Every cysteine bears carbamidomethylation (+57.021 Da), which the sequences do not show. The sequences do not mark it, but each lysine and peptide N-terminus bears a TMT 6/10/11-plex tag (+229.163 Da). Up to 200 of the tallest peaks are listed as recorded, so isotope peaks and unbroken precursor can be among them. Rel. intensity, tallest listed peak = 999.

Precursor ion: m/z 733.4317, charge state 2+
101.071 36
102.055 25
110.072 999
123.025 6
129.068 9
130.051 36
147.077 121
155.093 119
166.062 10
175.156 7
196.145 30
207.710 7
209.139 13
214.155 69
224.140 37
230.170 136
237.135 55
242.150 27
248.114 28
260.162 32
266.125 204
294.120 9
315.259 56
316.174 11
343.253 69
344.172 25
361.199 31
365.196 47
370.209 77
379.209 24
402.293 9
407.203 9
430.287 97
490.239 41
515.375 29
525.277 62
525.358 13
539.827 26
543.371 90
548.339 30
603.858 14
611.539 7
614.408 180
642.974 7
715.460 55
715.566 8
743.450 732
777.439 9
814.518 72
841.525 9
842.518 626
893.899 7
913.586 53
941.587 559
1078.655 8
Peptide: LSIAEVVHQLQ [99%]
Mods: only the fixed ones
Share of listed intensity explained: 87%
From protein: Cyclin-G-associated kinase (GAK, O14976)
Residues: 304-314
Species: Homo sapiens
Cleavage: one end was not made by the enzyme
Fragment matches: 147.077: y_1 | 260.162: y_2 | 525.277: y_4 | 343.253: b_1 | 430.287: b_2 | 543.371: b_3 | 614.408: b_4 | 743.450: b_5 | 842.518: b_6 | 941.587: b_7 | 1078.655: b_8 | 539.827: b_8++ | 603.858: b_9++ | 129.068: y_1-H2O | 242.150: y_2-H2O | 370.209: y_3-H2O | 525.358: b_3-H2O | 315.259: a_1 | 402.293: a_2 | 515.375: a_3 | 715.460: a_5 | 209.139: int(VH-CO) | 237.135: int(VH) | 266.125: int(HQ) | 365.196: int(VHQ) | 379.209: int(HQL) | 101.071: Imm-Q | 102.055: Imm-E | 110.072: Imm-H | 230.170: intact tag

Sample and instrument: Sample species: Homo sapiens. Experimental condition: material: lysate mix of HEK293, K-562, HepG2 cells and placenta; method: kinobeads pull-down, TMT labelled. Proteins were proteolysed with trypsin.